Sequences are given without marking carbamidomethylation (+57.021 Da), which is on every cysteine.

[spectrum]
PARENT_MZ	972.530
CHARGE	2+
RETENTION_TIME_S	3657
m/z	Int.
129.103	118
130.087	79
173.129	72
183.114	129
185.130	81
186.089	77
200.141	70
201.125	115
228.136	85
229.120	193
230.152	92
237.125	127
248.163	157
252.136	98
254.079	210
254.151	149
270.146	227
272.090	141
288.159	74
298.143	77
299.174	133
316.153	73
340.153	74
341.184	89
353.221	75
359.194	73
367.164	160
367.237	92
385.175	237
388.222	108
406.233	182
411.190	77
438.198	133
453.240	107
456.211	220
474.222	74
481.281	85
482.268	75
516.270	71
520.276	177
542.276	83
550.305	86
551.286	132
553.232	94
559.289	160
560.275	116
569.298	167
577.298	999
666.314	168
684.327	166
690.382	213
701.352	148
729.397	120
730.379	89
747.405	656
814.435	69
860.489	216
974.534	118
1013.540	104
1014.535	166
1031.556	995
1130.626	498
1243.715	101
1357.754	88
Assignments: y2 +TK (248.163), y4 +GT (406.233), y5 +N (520.276), y6 +G (577.298), y7 +I (690.382), y8 +G (747.405), y9 +L (860.489), y10 +N (974.534), y11 +G (1031.556), y12 +V (1130.626), y13 +L (1243.715), y14 +N (1357.754), b2 +LD (229.120), b3 +S (316.153), b5 +SL (516.270), b7 +AN (701.352), b8 +L (814.435), y1-H2O (129.103), y1-NH3 (130.087), y2-H2O (230.152), y4-H2O (388.222), y6-H2O (559.289), y6-NH3 (560.275), y8-H2O (729.397), y8-NH3 (730.379), y11-H2O (1013.540), y11-NH3 (1014.535), b3-H2O (298.143), b4-H2O (385.175), b6-H2O (569.298), b7-NH3 (684.327), a2 (201.125), a3 (288.159), int LA (185.130), int AN (186.089), int NL-CO (200.141), int NL (228.136), int LAN (299.174), int SSLA (359.194)
Matches: {"LDSSLANLVGNLGIGNGTTK": 0.99}
Modified residues: none
Chemical formula: C82H142N24O30
Backbone bonds with an ion: 15 of 19
Organism: Homo sapiens
Observed mass: 1943.045 Da
Order not shown by the fragments: L1-D2, S4-L5, G17-T18, T19-K20

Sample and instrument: The sample is from Homo sapiens. Precursor fragmentation: HCD.